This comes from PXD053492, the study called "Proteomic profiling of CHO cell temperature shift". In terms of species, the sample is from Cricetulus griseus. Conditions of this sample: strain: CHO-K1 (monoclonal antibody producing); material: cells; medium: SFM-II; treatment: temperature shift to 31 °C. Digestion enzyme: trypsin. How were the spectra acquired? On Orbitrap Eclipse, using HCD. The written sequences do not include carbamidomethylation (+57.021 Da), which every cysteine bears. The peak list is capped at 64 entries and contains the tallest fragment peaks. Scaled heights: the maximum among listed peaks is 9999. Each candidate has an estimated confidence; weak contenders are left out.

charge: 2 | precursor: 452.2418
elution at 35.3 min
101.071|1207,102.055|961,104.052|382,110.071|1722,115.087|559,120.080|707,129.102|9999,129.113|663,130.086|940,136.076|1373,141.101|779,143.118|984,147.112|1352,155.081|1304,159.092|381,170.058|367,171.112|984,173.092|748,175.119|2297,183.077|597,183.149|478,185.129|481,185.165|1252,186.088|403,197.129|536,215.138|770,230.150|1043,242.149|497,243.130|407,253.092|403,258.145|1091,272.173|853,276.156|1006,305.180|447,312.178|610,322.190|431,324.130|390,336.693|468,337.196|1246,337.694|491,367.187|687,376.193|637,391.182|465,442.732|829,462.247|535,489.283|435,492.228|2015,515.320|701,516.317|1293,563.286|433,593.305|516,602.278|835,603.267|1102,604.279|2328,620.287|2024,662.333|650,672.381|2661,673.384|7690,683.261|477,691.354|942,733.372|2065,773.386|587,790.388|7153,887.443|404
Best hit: LGIQTDEK
How sure: very high, 99%
PTMs: none
Monoisotopic mass: 902.4709 Da
Precursor mass error: -2.1 ppm
Bonds covered: 7 of 7
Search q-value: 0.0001
Source protein: Glutathione reductase (Gsr, A0A3L7IJ87)
Protein positions: 323-330
Residues the ladder does not order: none
Assignments: 147.11 (y_1) | 276.16 (y_2) | 391.18 (y_3) | 492.23 (y_4) | 620.29 (y_5) | 733.37 (y_6) | 367.19 (y_6²⁺) | 790.39 (y_7) | 171.11 (b_2) | 129.10 (y_1-H2O) | 130.09 (y_1-NH3) | 258.15 (y_2-H2O) | 602.28 (y_5-H2O) | 603.27 (y_5-NH3) | 143.12 (a_2) | 101.07 (immonium Q) | 102.06 (immonium E)